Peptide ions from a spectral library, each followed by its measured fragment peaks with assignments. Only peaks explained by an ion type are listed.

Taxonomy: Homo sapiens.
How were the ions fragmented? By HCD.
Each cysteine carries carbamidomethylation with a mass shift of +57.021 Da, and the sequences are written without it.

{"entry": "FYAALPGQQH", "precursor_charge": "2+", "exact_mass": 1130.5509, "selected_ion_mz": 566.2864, "mzs": [110.072, 120.081, 136.076, 156.077, 235.108, 256.167, 267.109, 283.144, 306.145, 311.140, 382.177, 395.168, 411.200, 425.217, 453.214, 469.217, 549.242, 679.354, 750.393, 821.429], "intensities": [6, 43, 46, 8, 8, 9, 10, 100, 20, 46, 45, 6, 37, 6, 15, 11, 11, 21, 14, 30], "label": ["immonium H", "immonium F", "immonium Y", "y1", "int(YA)", "int(AAL)", "y2-NH3", "a2", "int(YAA)", "b2", "b3", "y3-NH3", "int(PGQQ)", "a4", "b4", "y4", "y5-NH3", "y6", "y7", "y8"]}
P(correct): 0.99

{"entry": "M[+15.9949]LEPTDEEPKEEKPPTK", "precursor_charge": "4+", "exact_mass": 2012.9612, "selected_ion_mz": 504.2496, "mzs": [129.103, 147.113, 221.637, 226.156, 233.133, 261.126, 326.171, 345.215, 390.171, 442.266, 478.775, 484.243, 488.249, 488.498, 527.303, 542.274, 542.610, 582.819, 647.339, 656.345, 713.859, 714.366, 764.384, 764.885, 812.915, 828.451], "intensities": [76, 24, 35, 28, 64, 71, 30, 29, 56, 100, 22, 26, 36, 43, 95, 69, 94, 42, 23, 14, 32, 45, 47, 50, 14, 26], "label": ["y1-H2O", "y1", "y4²⁺", "int(PK)", "a2", "b2", "b3-CH4SO", "y3", "b3", "y4", "y8²⁺", "int(EEPK)", "precursor-CH4SO⁴⁺", "precursor-CH4SO⁴⁺ isotope", "y9²⁺", "y14³⁺", "y14³⁺ isotope", "y10-H2O²⁺", "y11-H2O²⁺", "y11²⁺", "y12²⁺", "y12²⁺ isotope", "y13²⁺", "y13²⁺ isotope", "y14²⁺", "y7"]}
P(correct): 0.99

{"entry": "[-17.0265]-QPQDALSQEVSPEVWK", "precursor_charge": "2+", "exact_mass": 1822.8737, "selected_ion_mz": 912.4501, "mzs": [130.086, 147.113, 209.094, 244.094, 315.130, 333.195, 337.151, 432.263, 452.180, 523.218, 636.304, 658.360, 745.390, 844.464, 973.502, 980.439, 1101.565, 1188.585, 1301.680], "intensities": [2, 3, 3, 6, 5, 16, 15, 5, 87, 100, 25, 38, 44, 12, 12, 6, 7, 46, 15], "label": ["y1-NH3", "y1", "b2", "int(QD)", "int(QDA)", "y2", "b3", "y3", "b4", "b5", "b6", "y5", "y6", "y7", "y8", "b9", "y9", "y10", "y11"]}
P(correct): 0.99